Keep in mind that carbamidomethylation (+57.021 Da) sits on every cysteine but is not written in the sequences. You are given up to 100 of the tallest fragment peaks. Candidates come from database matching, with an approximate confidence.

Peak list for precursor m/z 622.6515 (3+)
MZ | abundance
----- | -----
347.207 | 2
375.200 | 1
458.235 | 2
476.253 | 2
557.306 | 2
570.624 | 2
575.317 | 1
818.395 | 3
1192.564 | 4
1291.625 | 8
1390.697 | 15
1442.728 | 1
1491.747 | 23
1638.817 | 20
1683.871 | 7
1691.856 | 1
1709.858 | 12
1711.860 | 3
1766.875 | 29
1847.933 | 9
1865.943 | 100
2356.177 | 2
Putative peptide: VGAFTVVCK[hydroxyisobutyryl]DAEEAKR 80%; else VGAFTVVCKDAEEAK[hydroxyisobutyryl]R 5%
Positional isomers that this scan does not fully resolve.
From protein: Aspartate aminotransferase, mitochondrial (Got2, P05202); Protein's organism: Mus musculus; Observed mass: 1864.933 Da
Peak assignments for the leading candidate:
* 347.207 = a4
* 375.200 = b4
* 458.235 = b5-18
* 476.253 = b5
* 557.306 = b6-18
* 570.624 = y14^3+
* 575.317 = b6
* 818.395 = y7
* 1192.564 = y9
* 1291.625 = y10
* 1390.697 = y11
* 1491.747 = y12
* 1638.817 = y13
* 1691.856 = b15
* 1709.858 = y14
* 1766.875 = y15
* 1865.943 = prec

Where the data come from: Material from Mus musculus was analysed. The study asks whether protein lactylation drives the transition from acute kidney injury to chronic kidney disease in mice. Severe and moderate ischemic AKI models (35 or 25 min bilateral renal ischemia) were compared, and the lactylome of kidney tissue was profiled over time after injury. Sample conditions: material: kidney. Enzymatic digestion was performed using trypsin. The mass spectrometer used for acquisition was timsTOF Pro. The software merged each recognised isotope cluster into one peak at charge 1.